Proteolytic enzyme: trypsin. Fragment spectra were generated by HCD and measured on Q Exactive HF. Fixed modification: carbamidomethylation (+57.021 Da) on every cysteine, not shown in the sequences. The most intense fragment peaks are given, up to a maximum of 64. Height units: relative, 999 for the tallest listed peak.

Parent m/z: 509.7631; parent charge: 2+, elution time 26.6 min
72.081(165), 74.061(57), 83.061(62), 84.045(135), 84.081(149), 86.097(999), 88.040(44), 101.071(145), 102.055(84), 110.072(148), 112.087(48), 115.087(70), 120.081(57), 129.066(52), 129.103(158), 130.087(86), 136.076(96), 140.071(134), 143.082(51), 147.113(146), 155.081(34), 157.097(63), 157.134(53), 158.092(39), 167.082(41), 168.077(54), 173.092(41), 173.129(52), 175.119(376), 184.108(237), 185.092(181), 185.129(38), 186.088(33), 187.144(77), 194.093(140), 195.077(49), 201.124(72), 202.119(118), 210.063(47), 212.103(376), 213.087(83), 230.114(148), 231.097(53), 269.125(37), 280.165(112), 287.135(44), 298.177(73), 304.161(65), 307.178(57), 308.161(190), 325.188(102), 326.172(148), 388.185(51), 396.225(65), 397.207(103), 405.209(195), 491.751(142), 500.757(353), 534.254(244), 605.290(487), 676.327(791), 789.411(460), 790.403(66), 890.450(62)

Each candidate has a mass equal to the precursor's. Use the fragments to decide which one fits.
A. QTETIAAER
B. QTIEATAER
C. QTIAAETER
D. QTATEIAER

Which one? C, QTIAAETER.

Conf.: almost certain
Fragment assignments:
74.061 T immonium
84.045 E-H2O immonium
86.097 L/I immonium
101.071 a1
102.055 E immonium
112.087 R-NH3 immonium
115.087 int. AA-CO
143.082 int. AA
157.134 int. IA-CO
158.092 y1-NH3
175.119 y1
185.129 int. IA
202.119 a2
212.103 b2-H2O
213.087 b2-NH3
230.114 b2
231.097 int. ET
287.135 y2-NH3
304.161 y2
325.188 b3-H2O
326.172 b3-NH3
388.185 y3-NH3
396.225 b4-H2O
397.207 b4-NH3
405.209 y3
500.757 p-H2O++
534.254 y4
605.290 y5
676.327 y6
789.411 y7